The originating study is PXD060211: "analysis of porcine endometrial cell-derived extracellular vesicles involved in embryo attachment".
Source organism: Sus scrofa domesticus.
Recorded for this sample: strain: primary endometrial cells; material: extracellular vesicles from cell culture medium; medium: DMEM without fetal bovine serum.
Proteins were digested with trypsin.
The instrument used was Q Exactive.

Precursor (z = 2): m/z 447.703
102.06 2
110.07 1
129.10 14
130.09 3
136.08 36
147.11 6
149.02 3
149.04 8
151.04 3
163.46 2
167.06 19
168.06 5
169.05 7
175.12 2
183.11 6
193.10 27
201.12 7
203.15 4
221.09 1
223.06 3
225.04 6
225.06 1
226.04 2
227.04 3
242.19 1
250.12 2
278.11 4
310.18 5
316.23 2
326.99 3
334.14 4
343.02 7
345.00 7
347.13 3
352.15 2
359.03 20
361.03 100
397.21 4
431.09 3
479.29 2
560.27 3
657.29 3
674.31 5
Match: GYNYSYK
Probability: 99%
Modifications: none
Residues whose order the peaks leave open: G1-Y2
Explained peaks: 136.08 = immonium Y, 193.10 = a2, 129.10 = y1-18, 147.11 = y1, 674.31 = y5, 310.18 = y2, 397.21 = y3, 130.09 = y1-17, 560.27 = y4, 657.29 = y5-17, 221.09 = b2